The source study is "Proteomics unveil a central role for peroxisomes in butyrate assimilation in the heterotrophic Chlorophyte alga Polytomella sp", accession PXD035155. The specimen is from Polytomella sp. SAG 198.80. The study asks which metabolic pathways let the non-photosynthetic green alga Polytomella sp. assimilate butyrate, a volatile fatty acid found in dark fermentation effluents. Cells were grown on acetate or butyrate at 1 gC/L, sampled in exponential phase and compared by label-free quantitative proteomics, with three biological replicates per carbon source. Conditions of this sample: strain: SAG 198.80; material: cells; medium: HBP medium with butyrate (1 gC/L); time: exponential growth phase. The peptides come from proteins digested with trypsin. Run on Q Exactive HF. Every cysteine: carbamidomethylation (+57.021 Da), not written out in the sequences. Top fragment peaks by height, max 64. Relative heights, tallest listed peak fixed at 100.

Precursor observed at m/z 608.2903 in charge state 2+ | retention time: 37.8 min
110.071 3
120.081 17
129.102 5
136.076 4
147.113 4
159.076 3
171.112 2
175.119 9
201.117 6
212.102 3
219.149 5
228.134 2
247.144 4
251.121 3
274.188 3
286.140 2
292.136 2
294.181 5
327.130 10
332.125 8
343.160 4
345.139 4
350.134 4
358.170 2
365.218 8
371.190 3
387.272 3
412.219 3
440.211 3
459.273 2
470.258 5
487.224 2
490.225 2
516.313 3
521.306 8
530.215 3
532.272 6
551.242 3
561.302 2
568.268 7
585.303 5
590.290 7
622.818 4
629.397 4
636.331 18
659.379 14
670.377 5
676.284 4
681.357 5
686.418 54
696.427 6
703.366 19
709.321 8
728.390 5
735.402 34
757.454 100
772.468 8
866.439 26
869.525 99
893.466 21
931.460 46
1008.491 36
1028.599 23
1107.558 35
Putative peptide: DSFMVDGVAFK (high)
Molecular formula: C55H82N12O17S; Monoisotopic mass: 1214.5642 Da; Error: +1.6 ppm; Bond coverage: 7 of 10; Precursor neutral mass: 1214.566 Da
Identified fragments: 147.11 y1 +K; 294.18 y2 +F; 365.22 y3 +A; 521.31 y5 +GV; 636.33 y6 +D; 735.40 y7 +V; 866.44 y8 +M; 350.13 b3 +DSF; 129.10 y1-18; 332.13 b3-18; 120.08 immonium F